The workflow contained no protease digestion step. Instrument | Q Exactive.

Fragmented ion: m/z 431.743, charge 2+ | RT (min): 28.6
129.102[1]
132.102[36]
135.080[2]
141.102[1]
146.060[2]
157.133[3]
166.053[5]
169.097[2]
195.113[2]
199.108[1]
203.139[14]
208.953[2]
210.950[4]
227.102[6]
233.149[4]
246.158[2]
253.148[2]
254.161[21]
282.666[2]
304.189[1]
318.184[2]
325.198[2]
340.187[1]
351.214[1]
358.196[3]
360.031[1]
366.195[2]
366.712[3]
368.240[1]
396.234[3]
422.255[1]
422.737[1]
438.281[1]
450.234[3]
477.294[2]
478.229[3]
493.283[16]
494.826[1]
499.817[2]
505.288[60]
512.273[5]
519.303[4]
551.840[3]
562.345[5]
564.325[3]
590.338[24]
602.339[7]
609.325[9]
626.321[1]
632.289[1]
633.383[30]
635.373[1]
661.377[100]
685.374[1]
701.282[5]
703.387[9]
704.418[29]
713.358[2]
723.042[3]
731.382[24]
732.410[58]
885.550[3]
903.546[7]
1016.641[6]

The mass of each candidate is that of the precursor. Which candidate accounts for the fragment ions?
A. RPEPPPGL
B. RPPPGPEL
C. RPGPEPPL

Pick B, RPPPGPEL. Match counts for b and y ions: 5 for A, 11 for B and 5 for C.

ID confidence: firm
Fragment ions:
m/z 132.102: y1
m/z 253.148: b5^2
m/z 254.161: b2
m/z 340.187: y3-H2O
m/z 351.214: b3
m/z 358.196: y3
m/z 366.195: b7^2
m/z 422.737: prec-H2O^2
m/z 477.294: a5
m/z 478.229: PPGPE internal
m/z 505.288: b5
m/z 512.273: y5
m/z 602.339: b6
m/z 609.325: y6
m/z 703.387: a7
m/z 731.382: b7